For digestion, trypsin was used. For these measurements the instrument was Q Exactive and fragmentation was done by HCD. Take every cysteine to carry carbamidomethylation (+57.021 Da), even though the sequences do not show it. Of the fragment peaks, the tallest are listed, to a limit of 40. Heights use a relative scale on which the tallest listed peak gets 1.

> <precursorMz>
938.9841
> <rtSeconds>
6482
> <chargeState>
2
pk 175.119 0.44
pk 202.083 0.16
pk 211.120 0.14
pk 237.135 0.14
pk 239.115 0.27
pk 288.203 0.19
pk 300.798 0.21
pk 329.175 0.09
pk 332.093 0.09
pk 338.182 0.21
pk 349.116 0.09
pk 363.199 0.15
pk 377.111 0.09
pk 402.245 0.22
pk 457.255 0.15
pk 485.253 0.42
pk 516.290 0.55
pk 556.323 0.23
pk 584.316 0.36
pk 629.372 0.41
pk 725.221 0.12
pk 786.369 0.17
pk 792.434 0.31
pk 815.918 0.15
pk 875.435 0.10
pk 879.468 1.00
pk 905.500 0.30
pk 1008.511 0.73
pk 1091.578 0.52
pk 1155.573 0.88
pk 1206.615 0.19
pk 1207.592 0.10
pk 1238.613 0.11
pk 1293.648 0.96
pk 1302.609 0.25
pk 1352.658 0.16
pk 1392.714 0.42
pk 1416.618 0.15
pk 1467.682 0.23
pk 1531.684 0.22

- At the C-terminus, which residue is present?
  It is arginine (R).

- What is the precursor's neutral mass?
  Evaluating 2 × (m/z − 1.00728) gives 1875.954 Da.

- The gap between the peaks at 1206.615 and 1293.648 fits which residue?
  The residue matching the gap of 87.033 is serine (S), residue mass 87.032.

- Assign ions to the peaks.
  y1 +R 175.119 | y3 +ST 363.199 | y9 905.500 | y10 +W 1091.578 | y11 +D 1206.615 | y12 +S 1293.648 | y13 +V 1392.714 | y15^2+ +TH 815.918 | b4 485.253 | b5 +V 584.316 | b7 +SD 786.369 | a4 457.255 | a5 556.323 | internal VTH 338.182

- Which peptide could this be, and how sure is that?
  FVTHVSDWGSLATISTR
Est. probability: 99%